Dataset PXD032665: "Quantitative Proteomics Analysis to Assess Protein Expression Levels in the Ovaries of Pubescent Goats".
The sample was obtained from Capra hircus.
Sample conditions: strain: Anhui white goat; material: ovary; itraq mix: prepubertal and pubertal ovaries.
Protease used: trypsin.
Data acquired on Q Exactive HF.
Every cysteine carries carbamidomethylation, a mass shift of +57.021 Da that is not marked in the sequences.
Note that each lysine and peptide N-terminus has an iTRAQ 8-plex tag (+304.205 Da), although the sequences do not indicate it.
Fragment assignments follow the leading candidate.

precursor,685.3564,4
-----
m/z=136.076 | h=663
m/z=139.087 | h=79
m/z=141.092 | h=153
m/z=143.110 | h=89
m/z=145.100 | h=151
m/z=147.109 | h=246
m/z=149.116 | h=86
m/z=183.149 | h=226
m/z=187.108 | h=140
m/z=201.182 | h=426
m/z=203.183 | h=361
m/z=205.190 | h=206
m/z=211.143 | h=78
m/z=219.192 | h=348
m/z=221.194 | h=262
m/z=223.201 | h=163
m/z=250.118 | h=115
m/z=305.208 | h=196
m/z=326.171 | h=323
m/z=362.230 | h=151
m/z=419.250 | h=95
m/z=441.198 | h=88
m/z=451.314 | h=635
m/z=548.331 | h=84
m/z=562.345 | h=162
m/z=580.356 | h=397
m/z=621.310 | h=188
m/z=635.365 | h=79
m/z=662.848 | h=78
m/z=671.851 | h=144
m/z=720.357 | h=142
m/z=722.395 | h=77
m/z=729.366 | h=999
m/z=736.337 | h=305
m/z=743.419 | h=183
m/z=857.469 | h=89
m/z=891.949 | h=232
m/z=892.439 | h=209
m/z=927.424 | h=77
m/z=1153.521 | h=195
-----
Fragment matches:
- y1 +K, 451.314
- y2 +E, 580.356
- y3 +Y, 743.419
- y4 +N, 857.469
- b1 +G, 362.230
- b2 +G, 419.250
- b4 +SD, 621.310
- b5 +D, 736.337
- b8++ +SSK, 671.851
- b9++ +D, 729.366
- b12++ +PID, 891.949
- y2-H2O, 562.345
- b8-H2O++, 662.848
- b9-H2O++, 720.357
- internal-PI-CO, 183.149
- internal-PI, 211.143
- internal-DPI, 326.171
- internal-DPID, 441.198
- internal-KD, 548.331
- internal-SKD, 635.365
- internal-DSSK, 722.395
- imm. Y, 136.076
- cleaved tag, 305.208
Match: GGSDDSSKDPIDVNYEK [firm, 99%]
Modifications: only the fixed ones | Cleavages seen: 11 of 16 | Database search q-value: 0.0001 | Precursor neutral mass: 2737.396 Da | Residues the ladder does not order: S3-D4, S6-K8, P10-D12